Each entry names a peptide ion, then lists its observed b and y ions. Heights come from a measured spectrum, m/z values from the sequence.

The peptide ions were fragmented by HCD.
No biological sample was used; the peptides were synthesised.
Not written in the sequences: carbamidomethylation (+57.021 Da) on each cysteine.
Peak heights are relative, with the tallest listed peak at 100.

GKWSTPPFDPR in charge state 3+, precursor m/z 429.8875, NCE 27
272.1717 | 100 [y2],
631.3198 | 40 [y5],
560.2827 | 13 [b5],
364.6899 | 11 [y6^2],
534.2671 | 7 [y4],
329.1714 | 6 [b6^2],
728.3726 | 5 [y6],
175.1190 | 4 [y1],
186.1237 | 3 [b2],
316.1635 | 3 [y5^2],
372.2030 | 2 [b3],
387.1987 | 2 [y3],
657.3355 | 2 [b6],
377.6978 | 2 [b7^2],
459.2350 | 2 [b4],
280.6450 | 1 [b5^2],
415.2138 | 1 [y7^2],
451.2320 | 1 [b8^2]

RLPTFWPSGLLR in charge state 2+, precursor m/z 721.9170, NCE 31
175.1190 | 100 [y1],
270.1924 | 32 [b2],
642.3933 | 24 [y6],
801.4406 | 24 [b6],
1173.6415 | 16 [y10],
828.4727 | 13 [y7],
468.2929 | 10 [b4],
615.3613 | 9 [b5],
587.3244 | 8 [y10^2],
1155.6310 | 8 [b10],
578.3191 | 6 [b10^2],
985.5254 | 6 [b8],
1042.5469 | 6 [b9],
288.2030 | 6 [y2],
1268.7150 | 5 [b11]

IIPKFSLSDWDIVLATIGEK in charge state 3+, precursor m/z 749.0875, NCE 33
731.4298 | 100 [y7],
830.4982 | 79 [y8],
618.3457 | 58 [y6],
227.1754 | 41 [b2],
1302.6729 | 35 [b11],
943.5823 | 29 [y9],
147.1128 | 27 [y1],
333.1768 | 25 [y3],
547.3086 | 25 [y5],
1058.6093 | 23 [y10],
446.2609 | 16 [y4],
1001.5666 | 13 [b9],
651.8401 | 12 [b11^2]